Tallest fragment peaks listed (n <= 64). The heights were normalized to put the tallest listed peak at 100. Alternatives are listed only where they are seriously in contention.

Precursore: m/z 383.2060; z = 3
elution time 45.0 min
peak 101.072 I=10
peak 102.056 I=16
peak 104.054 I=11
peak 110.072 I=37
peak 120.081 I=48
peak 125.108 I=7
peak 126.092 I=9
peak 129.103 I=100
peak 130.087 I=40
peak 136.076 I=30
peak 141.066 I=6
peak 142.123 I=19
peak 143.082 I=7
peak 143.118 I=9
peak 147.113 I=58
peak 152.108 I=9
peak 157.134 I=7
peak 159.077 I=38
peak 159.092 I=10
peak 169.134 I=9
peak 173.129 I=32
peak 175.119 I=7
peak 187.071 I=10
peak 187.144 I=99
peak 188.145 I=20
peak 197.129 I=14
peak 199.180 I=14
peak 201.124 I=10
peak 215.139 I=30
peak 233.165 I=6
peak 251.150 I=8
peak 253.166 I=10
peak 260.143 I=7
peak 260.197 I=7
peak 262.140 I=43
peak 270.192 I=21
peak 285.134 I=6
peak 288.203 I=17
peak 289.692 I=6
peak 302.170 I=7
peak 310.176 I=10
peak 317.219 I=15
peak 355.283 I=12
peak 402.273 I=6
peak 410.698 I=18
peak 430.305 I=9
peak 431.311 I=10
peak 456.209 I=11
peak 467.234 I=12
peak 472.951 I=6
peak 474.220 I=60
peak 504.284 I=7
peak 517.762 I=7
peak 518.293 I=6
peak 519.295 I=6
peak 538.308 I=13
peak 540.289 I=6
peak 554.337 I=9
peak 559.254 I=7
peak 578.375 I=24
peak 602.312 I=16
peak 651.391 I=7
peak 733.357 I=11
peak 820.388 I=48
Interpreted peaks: 129.103 y_1-H2O+, 187.144 a_2+, 474.220 y_4+, 147.113 y_1+, 820.388 y_7+, 262.140 y_2+, 130.087 y_1-NH3+, 173.129 int LS-CO, 215.139 b_2+, 410.698 y_7++, 602.312 y_5+, 197.129 b_2-H2O+, 456.209 y_4-H2O+, 733.357 y_6+, 104.054 immonium M, 201.124 int LS, 260.143 int MK, 302.170 int TLS, 517.762 y_9++
Interpretation: LTLSMKPDDK, almost certain, 99%
Elemental formula: C49H86N12O17S
Calculated mass: 1146.5955 Da
Error: +0.6 ppm
Share of listed intensity explained: 52%
Backbone bonds with an ion: 8 of 9
Source protein: Presequence protease, mitochondrial (Pitrm1, Q8K411)
Species: Mus musculus
Precursor neutral mass: 1146.596 Da
Order not shown by the fragments: P7-D8

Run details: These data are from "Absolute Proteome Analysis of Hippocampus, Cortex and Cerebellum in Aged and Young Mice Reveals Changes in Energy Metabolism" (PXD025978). The analysed material came from Mus musculus. Experimental condition: strain: C57BL/10J; extract: SDS lysate, MED FASP LysC and trypsin digest. Digestion protease: trypsin. MS instrument: Q Exactive HF | fragmentation: HCD.